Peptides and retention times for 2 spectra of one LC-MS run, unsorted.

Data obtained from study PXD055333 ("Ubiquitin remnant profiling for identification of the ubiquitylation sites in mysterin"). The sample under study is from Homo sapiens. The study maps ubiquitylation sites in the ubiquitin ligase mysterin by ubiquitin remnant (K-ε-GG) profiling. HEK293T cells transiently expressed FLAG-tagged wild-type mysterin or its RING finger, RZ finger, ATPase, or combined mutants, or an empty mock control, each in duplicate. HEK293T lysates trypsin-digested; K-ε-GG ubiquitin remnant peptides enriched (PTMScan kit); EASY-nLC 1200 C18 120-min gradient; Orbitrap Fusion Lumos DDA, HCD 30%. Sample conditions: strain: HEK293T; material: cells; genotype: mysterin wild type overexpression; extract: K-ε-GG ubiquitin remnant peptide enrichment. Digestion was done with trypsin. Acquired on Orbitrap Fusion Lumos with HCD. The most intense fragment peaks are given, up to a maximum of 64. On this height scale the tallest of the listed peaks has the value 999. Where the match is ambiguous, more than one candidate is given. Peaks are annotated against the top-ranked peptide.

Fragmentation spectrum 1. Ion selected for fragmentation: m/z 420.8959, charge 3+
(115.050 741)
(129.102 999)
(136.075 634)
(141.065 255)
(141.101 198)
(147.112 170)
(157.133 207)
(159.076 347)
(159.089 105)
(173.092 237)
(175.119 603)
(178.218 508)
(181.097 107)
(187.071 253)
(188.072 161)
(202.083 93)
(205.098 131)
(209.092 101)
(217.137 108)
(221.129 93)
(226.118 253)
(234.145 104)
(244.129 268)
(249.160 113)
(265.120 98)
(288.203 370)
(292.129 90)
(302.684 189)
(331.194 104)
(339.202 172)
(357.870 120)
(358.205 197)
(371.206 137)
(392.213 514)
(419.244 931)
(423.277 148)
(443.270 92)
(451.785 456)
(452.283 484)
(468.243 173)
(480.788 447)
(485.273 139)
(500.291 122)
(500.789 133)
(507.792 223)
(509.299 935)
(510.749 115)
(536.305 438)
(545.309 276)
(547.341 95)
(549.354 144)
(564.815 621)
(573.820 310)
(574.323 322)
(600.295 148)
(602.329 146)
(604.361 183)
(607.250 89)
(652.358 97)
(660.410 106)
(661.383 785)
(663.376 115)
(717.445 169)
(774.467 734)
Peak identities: 115.050 is b(2) | 159.076 is GE-CO internal | 175.119 is y(1) | 187.071 is GE internal | 244.129 is DK internal | 288.203 is y(2) | 331.194 is y(4)++ | 419.244 is y(3) | 443.270 is y(6)-NH3++ | 451.785 is y(6)++ | 452.283 is y(6)++ M+1 | 500.291 is y(7)-H2O++ | 500.789 is y(7)-NH3++ | 509.299 is y(7)++ | 564.815 is y(8)-H2O++ | 573.820 is y(8)++ | 574.323 is y(8)++ M+1 | 600.295 is b(6) | 602.329 is y(9)++ | 661.383 is y(4) | 774.467 is y(5)
Possible peptides:
1. GGEDKLK(gg)MIR: 99%
Retention time: 40.8 min

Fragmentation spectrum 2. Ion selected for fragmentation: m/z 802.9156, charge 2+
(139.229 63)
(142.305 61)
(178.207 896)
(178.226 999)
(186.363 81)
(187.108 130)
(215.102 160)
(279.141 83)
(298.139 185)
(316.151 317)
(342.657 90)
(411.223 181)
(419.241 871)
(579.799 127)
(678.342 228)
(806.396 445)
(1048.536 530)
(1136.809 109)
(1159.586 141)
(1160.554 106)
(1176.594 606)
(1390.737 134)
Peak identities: 187.108 is a(2) | 215.102 is b(2) | 298.139 is b(3)-H2O | 316.151 is b(3) | 411.223 is b(4)-H2O | 419.241 is y(3) | 678.342 is y(5) | 806.396 is y(6) | 1048.536 is y(7) | 1159.586 is y(8)-NH3 | 1176.594 is y(8) | 1390.737 is y(10)
Possible peptides:
1. DVTLQK(gg)QC(cam)VPFR: 99%
Retention time: 59.0 min